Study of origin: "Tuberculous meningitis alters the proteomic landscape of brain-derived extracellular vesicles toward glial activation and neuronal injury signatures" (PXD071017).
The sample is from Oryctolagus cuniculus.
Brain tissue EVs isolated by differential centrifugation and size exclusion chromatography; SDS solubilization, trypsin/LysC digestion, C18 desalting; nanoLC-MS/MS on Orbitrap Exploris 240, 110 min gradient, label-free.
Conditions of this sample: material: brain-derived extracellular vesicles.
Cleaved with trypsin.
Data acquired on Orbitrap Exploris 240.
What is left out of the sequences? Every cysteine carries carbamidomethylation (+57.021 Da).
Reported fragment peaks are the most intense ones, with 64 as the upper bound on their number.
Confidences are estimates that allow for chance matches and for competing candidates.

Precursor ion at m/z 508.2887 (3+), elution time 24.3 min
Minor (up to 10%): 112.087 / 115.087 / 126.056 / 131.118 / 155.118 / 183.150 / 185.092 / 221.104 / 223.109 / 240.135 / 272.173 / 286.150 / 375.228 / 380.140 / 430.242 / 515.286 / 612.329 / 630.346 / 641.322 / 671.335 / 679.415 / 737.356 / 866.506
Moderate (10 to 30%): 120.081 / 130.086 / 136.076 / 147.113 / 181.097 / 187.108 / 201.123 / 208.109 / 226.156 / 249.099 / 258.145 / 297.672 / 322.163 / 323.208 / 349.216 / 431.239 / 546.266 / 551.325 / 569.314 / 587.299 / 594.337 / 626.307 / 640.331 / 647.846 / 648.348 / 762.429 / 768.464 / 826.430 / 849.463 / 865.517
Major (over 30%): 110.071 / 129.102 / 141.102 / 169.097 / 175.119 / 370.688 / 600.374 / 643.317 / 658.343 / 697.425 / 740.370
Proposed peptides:
- KVEETAPAPPKVEK [99%]
PTMs: none | Formula: C68H115N17O22 | Monoisotopic mass: 1521.8403 Da | Error: +2.6 ppm | Intensity explained: 41% | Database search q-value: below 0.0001
Peak identities: y6 697.425, y1-H2O 129.102, b6 658.343, y5 600.374, y6²⁺ 349.216, y1 147.113, y12²⁺ 648.348, y1-NH3 130.086, y8 865.517, b6-H2O 640.331, y2-H2O 258.145, internal-PPK 323.208, b8 826.430, y7 768.464, b5 587.299, y3 375.228, y6-H2O 679.415, a6 630.346, b6-NH3 641.322, internal-APA 240.135